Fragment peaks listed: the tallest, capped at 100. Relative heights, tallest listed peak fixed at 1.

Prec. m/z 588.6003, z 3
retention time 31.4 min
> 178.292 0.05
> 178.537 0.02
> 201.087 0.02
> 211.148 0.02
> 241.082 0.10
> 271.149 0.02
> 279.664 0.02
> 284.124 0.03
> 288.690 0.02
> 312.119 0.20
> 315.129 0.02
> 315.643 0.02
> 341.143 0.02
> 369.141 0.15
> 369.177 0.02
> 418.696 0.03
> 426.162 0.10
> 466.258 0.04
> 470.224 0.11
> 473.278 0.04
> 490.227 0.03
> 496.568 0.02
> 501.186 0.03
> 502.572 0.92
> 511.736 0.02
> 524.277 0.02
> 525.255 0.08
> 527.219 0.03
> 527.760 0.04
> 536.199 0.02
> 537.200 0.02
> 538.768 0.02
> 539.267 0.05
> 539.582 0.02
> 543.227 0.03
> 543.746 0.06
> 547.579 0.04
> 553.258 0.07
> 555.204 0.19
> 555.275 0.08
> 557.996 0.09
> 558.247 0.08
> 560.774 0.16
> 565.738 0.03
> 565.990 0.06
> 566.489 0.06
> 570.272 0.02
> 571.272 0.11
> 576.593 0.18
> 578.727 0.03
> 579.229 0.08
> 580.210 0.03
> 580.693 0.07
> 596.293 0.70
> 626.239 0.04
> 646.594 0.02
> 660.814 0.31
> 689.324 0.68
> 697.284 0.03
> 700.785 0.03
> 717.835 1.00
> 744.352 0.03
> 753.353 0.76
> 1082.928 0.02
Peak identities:
ion	m/z
y7²⁺	418.696
y10²⁺	525.255
y11²⁺	560.774
y12²⁺	596.293
y13²⁺	660.814
y14²⁺	689.324
y15²⁺	717.835
y16²⁺	753.353
y16³⁺	502.572
y16-H2O²⁺	744.352
b2-H2O	241.082
b3-H2O	312.119
b4-H2O	369.141
b5-H2O	426.162
b6-H2O	555.204
b7-H2O	626.239
b8-H2O	697.284
int(EA)	201.087
int(EAGG)	315.129
Candidates:
1. EEAGGEAAAAAAERGEM(+15.99)K (confidence 0.90)
Mods: oxidation on M17; Chemical formula: C69H114N22O30S; Precursor error: -0.1 ppm; Intensity explained: 74%; Cleavages seen: 8 of 17; Taxon: Mus musculus

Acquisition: The analysed material came from Mus musculus. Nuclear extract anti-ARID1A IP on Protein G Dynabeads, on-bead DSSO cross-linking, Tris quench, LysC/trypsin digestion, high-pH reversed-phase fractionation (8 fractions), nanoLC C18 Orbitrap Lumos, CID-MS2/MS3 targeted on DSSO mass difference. Experimental condition: strain: mouse embryonic stem cells; material: nuclear extract; treatment: DSSO cross-linking; extract: anti-ARID1A immunoprecipitation, high-pH reversed-phase fractionated. Proteins were digested with trypsin. The peptide ions were fragmented by CID; the mass spectrometer was Orbitrap Fusion Lumos.